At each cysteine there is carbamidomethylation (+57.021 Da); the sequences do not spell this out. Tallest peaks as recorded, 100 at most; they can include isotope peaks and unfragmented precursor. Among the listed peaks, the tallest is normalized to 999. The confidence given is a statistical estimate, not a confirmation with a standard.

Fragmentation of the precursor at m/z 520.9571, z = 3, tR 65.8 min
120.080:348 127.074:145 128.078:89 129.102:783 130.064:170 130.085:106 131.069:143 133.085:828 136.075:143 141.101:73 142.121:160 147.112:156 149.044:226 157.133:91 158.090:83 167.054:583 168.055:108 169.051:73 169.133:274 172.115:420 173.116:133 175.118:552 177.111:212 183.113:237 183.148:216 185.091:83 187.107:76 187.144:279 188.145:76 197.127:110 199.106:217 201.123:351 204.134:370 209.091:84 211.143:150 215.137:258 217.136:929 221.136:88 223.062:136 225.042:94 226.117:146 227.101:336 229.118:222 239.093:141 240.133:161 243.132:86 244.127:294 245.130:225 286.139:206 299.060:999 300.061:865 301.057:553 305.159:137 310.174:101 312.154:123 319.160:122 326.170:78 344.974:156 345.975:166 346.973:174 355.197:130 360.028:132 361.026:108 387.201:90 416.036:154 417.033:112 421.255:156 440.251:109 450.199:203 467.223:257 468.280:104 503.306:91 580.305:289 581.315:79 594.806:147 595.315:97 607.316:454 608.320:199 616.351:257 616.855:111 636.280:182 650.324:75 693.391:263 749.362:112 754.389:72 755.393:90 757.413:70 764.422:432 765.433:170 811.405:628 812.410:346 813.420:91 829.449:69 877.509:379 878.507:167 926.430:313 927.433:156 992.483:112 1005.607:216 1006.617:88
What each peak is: {"175.118": "y1", "764.422": "y6", "877.509": "y7", "580.305": "y4", "187.144": "a2", "693.391": "y5", "215.137": "b2", "467.223": "y3", "616.351": "y10 2+", "1005.607": "y8", "450.199": "y3-NH3", "878.507": "y7 iso1", "136.075": "imm. Y", "312.154": "b3-H2O", "616.855": "y10 2+ iso1", "197.127": "b2-H2O", "503.306": "y8 2+", "1006.617": "y8 iso1", "158.090": "y1-NH3", "188.145": "a2 iso1"}
Match: ITDPEKLALLYER
Match probability: 99%
Modified residues: none
Chemical formula: C71H117N17O22
Calculated monoisotopic mass: 1559.8559 Da
Error: -4.1 ppm
Matched intensity: 20%
Bonds covered: 9 of 12
Measured neutral mass: 1559.849 Da
Probable co-eluting peptide: LDGFGEVFR (2+), giving b2 229.118, b3 286.139, y3 421.255, y5 607.316, y6 754.389, y7 811.405, y8 926.430

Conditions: The analysed material came from Nitrospira moscoviensis. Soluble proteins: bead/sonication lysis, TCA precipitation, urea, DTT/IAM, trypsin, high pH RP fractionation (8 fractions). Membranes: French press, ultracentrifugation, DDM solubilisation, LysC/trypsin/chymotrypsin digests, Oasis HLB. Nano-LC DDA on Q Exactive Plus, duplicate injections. Conditions of this sample: run type: fraction series; strain: M-1; genome: NZ_CP011801.1; material: cells; medium: NOB mineral salts medium with nitrite; setting: membrane bioreactor, steady state; extract: soluble protein fraction, high pH reversed-phase fractionated; fraction: high pH fraction 5. The proteins underwent trypsin digestion.